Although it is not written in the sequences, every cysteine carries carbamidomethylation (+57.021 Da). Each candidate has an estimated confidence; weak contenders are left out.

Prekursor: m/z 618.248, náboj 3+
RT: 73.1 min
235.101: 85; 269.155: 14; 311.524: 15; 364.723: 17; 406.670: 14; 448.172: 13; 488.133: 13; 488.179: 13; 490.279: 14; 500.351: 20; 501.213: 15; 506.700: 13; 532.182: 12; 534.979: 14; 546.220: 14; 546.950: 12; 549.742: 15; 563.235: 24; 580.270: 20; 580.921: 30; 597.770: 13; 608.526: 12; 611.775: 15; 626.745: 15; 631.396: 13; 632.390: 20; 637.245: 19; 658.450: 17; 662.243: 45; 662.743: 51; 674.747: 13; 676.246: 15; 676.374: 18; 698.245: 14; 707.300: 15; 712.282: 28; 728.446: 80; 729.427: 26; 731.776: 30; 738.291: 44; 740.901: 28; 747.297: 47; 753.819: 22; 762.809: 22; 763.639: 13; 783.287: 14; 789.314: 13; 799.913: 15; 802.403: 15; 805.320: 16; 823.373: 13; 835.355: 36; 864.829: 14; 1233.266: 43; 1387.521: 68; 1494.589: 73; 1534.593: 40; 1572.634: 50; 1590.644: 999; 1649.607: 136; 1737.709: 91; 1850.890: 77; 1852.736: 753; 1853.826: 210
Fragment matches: none
What it could be: none found
Measured neutral mass: 1851.722 Da

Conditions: The proteins underwent trypsin digestion.